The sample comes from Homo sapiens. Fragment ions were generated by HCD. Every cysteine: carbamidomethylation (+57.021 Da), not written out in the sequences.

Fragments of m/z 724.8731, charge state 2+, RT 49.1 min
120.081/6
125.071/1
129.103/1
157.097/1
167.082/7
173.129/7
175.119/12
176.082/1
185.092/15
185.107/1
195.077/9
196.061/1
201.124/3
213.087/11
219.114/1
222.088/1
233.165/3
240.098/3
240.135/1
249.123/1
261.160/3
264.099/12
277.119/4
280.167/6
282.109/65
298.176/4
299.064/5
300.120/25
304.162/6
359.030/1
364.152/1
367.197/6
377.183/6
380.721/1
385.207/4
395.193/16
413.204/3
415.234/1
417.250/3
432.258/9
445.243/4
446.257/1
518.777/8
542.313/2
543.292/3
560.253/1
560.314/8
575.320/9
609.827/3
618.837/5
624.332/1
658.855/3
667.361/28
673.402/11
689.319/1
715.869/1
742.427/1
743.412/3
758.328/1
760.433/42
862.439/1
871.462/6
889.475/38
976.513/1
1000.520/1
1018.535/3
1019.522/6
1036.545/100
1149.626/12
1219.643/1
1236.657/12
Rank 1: DPSIFESLQKER (prob. 99%)
Modifications: none | Calculated monoisotopic mass: 1447.7307 Da | Matched intensity: 89% | Protein match: RuvB-like 1 (RUVBL1, Q9Y265) | Location: 173-184 | Organism: Homo sapiens | Measured neutral mass: 1447.732 Da
Labelled peaks:
175.119	y1+
304.162	y2+
432.258	y3+
560.314	y4+
673.402	y5+
760.433	y6+
380.721	y6++
889.475	y7+
445.243	y7++
1036.545	y8+
518.777	y8++
1149.626	y9+
575.320	y9++
1236.657	y10+
618.837	y10++
667.361	y11++
213.087	b2+
300.120	b3+
413.204	b4+
689.319	b6+
415.234	y3-NH3+
543.292	y4-NH3+
742.427	y6-H2O+
743.412	y6-NH3+
871.462	y7-H2O+
1018.535	y8-H2O+
1019.522	y8-NH3+
1219.643	y10-NH3+
609.827	y10-H2O++
658.855	y11-NH3++
195.077	b2-H2O+
282.109	b3-H2O+
395.193	b4-H2O+
185.092	a2+
385.207	a4+
715.869	precursor-H2O++
173.129	SI-CO internal
201.124	SI internal
233.165	IF-CO internal
249.123	FE-CO internal
261.160	IF internal
277.119	FE internal
280.167	PSI-H2O internal
298.176	PSI internal
364.152	FES internal
120.081	imm. F